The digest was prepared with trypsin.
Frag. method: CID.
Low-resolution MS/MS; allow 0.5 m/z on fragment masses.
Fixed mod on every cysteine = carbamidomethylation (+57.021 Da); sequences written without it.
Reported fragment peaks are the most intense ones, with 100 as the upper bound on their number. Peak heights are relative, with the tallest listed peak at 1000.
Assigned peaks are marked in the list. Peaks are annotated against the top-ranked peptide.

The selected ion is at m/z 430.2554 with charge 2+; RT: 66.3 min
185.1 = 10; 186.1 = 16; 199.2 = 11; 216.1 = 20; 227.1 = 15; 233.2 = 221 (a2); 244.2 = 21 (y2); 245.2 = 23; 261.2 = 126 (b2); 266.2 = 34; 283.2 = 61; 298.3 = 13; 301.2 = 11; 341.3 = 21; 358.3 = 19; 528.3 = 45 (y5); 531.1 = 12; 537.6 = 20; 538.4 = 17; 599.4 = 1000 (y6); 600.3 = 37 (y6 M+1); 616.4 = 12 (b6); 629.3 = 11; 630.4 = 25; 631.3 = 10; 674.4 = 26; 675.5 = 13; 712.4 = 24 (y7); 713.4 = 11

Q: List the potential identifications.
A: FIAGNIPK
Est. probability: 98%

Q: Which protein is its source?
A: Alpha/beta hydrolase (B9G79_07130, A0A1Z3N7A8, Bdellovibrio bacteriovorus), residues 119 to 126.

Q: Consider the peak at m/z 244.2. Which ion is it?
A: The ion y2 accounts for m/z 244.2: the last 2 residues (PK), charge 1+.

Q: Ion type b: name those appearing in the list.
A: b2 and b6.